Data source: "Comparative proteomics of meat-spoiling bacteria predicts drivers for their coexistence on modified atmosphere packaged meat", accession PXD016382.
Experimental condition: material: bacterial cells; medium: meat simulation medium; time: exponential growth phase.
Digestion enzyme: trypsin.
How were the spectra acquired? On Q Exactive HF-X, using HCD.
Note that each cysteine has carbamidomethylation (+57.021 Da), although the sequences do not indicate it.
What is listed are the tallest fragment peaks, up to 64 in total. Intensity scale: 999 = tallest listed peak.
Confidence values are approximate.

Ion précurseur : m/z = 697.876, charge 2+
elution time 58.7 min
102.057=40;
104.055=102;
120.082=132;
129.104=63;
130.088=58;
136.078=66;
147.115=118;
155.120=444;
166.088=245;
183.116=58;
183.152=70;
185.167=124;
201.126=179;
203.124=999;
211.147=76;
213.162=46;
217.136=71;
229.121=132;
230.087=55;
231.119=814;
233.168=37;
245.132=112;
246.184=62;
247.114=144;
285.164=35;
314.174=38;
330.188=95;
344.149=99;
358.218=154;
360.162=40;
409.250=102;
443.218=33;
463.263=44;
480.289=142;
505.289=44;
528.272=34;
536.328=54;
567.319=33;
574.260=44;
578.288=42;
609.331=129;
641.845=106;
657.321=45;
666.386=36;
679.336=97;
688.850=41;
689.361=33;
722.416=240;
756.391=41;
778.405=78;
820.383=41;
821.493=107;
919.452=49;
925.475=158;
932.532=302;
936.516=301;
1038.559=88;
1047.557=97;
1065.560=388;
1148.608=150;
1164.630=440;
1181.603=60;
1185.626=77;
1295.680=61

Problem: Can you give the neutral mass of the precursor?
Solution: It is 1393.737 Da, since (m/z − 1.00728) × 2 gives that value.

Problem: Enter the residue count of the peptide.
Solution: Number of residues: 12.

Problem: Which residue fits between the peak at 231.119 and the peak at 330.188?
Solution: A residue mass of 99.068, that of valine (V), matches the observed gap of 99.069.

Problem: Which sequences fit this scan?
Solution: VMVEDVLEAYVK, probability 0.99

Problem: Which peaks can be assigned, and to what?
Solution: 203.124 a2+, 231.119 b2+, 1164.630 y10+, 1065.560 y9+, 936.516 y8+, 722.416 y6+, 201.126 internal-VE-CO, 480.289 y4+, 229.121 internal-VE, 609.331 y5+, 185.167 internal-VL-CO, 147.115 y1+, 821.493 y7+, 104.055 imm M, 409.250 y3+, 344.149 internal-VED, 1047.557 y9-H2O+, 330.188 b3+, 136.078 imm Y, 129.104 y1-H2O+, 246.184 y2+, 1295.680 y11+, 130.088 y1-NH3+, 213.162 internal-VL, 463.263 y4-NH3+, 574.260 b5+, 102.057 imm E, 360.162 internal-MVE, 314.174 internal-LEA, 689.361 parent-NH3++, 443.218 internal-VEDV

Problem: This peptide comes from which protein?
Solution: Phosphate-specific transport system accessory protein PhoU (phoU, A0AAW9K502, Carnobacterium maltaromaticum), residues 129 to 140.

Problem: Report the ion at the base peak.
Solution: m/z 203.124 represents a2+, namely the first 2 residues (VM), charge 1+, minus CO.

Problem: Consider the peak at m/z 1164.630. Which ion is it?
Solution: The peak at m/z 1164.630 belongs to y10+, i.e. the last 10 residues (VEDVLEAYVK), charge 1+.